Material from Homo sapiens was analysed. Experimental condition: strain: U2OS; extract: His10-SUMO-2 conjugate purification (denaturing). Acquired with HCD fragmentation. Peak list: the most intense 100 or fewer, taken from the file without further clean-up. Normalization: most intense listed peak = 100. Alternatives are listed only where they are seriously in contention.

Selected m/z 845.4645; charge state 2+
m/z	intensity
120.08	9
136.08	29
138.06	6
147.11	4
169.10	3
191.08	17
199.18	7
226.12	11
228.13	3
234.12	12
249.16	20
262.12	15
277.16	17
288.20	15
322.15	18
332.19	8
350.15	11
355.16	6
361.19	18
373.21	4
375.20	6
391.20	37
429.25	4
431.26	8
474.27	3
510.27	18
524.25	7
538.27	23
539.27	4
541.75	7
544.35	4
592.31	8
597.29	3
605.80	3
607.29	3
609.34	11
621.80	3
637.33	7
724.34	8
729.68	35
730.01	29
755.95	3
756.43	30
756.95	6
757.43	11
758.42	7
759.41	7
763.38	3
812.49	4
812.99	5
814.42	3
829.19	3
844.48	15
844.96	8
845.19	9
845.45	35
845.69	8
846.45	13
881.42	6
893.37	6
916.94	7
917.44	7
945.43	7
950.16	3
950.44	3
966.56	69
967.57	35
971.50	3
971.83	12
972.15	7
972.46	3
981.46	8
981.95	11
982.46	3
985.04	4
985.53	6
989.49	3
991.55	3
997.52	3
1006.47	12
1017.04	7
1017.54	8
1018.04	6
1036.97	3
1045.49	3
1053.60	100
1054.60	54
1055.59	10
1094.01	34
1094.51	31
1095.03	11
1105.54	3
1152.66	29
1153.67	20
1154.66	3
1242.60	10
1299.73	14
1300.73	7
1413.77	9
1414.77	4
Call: YLNFVSPLPDIVGQK - very high
Mods: none
Molecular formula: C80H124N18O22
Calculated mass: 1688.9138 Da
From protein: Zinc finger protein 281 (ZNF281, Q9Y2X9)
Species: Homo sapiens
Observed mass: 1688.914 Da
Order not shown by the fragments: Y1-L2, P7-L8, P9-D10, G13-Q14
Peak annotations: 1053.60 y10, 966.56 y9, 1054.60 y10 isotope, 391.20 b3, 967.57 y9 isotope, 756.43 y7, 136.08 immonium Y, 1152.66 y11, 538.27 b4, 1153.67 y11 isotope, 249.16 a2, 361.19 NFV internal, 510.27 a4, 277.16 b2, 262.12 NF internal, 1299.73 y12, 234.12 NF-CO internal, 757.43 y7 isotope, 609.34 a5, 1055.59 y10 2nd isotope, 120.08 immonium F, 1413.77 y13, 332.19 y3, 431.26 y4, 637.33 b5, 1300.73 y12 isotope, 375.20 LNF internal, 1414.77 y13 isotope, 539.27 b4 isotope, 544.35 y5, 147.11 y1, 1154.66 y11 2nd isotope, 474.27 LNFV internal, 228.13 LN internal